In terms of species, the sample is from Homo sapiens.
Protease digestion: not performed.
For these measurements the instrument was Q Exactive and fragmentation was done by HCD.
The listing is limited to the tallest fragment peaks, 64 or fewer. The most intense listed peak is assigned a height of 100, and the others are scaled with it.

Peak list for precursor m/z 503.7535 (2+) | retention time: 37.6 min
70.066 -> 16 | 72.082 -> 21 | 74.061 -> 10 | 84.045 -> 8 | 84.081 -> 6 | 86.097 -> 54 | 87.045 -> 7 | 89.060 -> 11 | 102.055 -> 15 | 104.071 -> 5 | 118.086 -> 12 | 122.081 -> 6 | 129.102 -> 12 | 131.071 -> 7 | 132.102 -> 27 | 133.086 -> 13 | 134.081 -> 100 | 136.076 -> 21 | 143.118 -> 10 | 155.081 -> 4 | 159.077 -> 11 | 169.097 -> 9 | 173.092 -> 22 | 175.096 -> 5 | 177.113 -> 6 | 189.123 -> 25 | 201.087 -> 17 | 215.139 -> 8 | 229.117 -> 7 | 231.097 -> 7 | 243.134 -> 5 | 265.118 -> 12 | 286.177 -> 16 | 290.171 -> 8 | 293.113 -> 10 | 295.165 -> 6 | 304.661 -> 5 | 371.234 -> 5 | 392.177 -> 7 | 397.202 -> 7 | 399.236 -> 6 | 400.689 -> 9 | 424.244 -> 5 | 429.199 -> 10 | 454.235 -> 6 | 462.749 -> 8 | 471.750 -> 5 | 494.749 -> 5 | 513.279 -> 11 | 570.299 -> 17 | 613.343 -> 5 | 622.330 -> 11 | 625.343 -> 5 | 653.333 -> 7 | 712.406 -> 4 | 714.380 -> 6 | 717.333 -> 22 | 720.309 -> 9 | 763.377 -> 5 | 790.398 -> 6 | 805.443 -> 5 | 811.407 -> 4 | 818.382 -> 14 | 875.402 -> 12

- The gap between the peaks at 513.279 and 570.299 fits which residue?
  Difference 57.020, in line with glycine (G) (residue mass 57.021).

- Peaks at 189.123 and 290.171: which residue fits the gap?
  The gap equals 101.048 and corresponds to threonine (T), which has a residue mass of 101.048.

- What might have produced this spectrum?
  REINGM(+15.99)TGL 0.99

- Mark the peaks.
  imm. T 74.061
imm. E-H2O 84.045
imm. L/I 86.097
imm. E 102.055
y1 132.102
y2 189.123
y3 290.171
b3 399.236
b7-H2O++ 400.689
b8-H2O++ 429.199
precursor-CH4SO++ 471.750
precursor-H2O++ 494.749
b4 513.279
b5 570.299
b6-CH4SO 653.333
b6 717.333
b8-CH4SO 811.407
b7 818.382
b8 875.402

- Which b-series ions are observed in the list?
  b3, b4, b5, b6, b7 and b8.

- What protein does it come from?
  Ubiquitin-like modifier-activating enzyme 6 (UBA6, A0AVT1), residues 248 to 256.